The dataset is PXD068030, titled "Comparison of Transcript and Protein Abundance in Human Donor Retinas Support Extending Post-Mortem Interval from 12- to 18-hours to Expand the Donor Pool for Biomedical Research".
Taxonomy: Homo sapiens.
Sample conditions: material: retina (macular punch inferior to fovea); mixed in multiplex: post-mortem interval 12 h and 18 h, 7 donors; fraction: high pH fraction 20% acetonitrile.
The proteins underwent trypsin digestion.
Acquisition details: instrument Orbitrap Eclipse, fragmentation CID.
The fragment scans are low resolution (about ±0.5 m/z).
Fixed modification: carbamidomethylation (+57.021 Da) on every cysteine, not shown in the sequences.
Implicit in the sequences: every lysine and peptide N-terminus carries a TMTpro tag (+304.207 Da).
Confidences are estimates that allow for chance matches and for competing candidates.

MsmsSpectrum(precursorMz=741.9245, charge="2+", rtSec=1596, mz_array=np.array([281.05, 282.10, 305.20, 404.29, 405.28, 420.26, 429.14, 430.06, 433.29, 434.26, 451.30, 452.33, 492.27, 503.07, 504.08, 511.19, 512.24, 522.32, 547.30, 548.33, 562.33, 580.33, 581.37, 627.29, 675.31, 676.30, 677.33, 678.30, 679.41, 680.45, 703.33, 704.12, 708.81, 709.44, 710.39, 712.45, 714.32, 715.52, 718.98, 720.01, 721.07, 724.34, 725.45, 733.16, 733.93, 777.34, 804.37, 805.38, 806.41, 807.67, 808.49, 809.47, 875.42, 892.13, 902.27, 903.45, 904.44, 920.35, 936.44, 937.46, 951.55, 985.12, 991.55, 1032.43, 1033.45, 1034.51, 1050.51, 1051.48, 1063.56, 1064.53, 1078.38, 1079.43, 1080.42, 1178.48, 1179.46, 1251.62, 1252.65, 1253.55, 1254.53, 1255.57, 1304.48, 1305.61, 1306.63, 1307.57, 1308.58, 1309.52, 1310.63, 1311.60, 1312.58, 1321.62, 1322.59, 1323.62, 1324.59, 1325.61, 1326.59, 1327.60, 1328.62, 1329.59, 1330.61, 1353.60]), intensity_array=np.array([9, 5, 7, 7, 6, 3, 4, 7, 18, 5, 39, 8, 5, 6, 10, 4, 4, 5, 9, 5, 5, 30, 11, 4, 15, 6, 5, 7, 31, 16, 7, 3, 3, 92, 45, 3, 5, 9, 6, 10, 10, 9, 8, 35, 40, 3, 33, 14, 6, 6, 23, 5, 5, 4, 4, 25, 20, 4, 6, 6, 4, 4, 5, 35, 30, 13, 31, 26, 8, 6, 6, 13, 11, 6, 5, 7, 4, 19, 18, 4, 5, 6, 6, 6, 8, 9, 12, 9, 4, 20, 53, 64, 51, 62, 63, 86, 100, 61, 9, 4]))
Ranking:
* QNQEVEK: 99%
Calculated monoisotopic mass: 1481.8335 Da
Share of listed intensity explained: 24%
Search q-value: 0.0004
Measured neutral mass: 1481.834 Da
Order taken from the database: none
Explained peaks: y1 = 451.30, b6 = 1032.43, prec-H2O++ = 733.16, b4 = 804.37, y3 = 679.41, y6 = 1050.51, y2 = 580.33, b5 = 903.45, y4 = 808.49, b1 or y1-H2O = 433.29, y3 isotope = 680.45, b3 = 675.31, b4 isotope = 805.38, y2 isotope = 581.37, b2 = 547.30, y1 isotope = 452.33, y5 = 936.44, b3 isotope = 676.30, y4 isotope = 809.47, y2-H2O = 562.33, a5 = 875.42